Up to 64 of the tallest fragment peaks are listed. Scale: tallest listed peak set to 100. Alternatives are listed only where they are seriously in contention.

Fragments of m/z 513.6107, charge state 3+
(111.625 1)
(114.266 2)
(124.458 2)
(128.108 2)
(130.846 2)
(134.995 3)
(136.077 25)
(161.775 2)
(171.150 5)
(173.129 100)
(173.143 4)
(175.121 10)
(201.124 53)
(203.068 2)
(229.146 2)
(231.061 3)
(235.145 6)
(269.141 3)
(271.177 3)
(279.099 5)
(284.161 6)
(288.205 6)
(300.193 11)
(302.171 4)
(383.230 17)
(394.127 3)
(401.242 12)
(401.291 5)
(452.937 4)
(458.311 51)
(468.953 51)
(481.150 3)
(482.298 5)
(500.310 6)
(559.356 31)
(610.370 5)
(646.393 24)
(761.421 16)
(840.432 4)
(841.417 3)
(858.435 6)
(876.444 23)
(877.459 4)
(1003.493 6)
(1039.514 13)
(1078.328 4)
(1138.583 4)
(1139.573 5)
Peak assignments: {"175.121": "y1 +R", "288.205": "y2 +I", "401.291": "y3 +L", "458.311": "y4 +G", "559.356": "y5 +T", "646.393": "y6 +S", "761.421": "y7 +D", "876.444": "y8 +D", "1039.514": "y9 +Y", "1138.583": "y10 +V", "201.124": "b2 +TV", "302.171": "b3 +T", "401.242": "b4 +V", "500.310": "b5 +V", "271.177": "y2-17", "858.435": "y8-18", "284.161": "b3-18", "383.230": "b4-18", "482.298": "b5-18", "173.129": "a2", "203.068": "internal-DS", "231.061": "internal-DD", "279.099": "internal-YD", "300.193": "internal-VTV", "394.127": "internal-YDD", "136.077": "imm(Y)"}
First choice: TVTVVYDDSTGLIR (secure, 99%)
Calculated monoisotopic mass: 1537.7988 Da
Matched intensity: 79%
Backbone bonds with an ion: 12 of 13
Protein match: Glutamate receptor ionotropic, kainate 2 (GRIK2, Q13002)
Residues: 171-184
Taxon: Homo sapiens
Precursor neutral mass: 1537.810 Da

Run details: Material from Homo sapiens was analysed. Protein digestion was performed with trypsin. Fragmentation mode: HCD.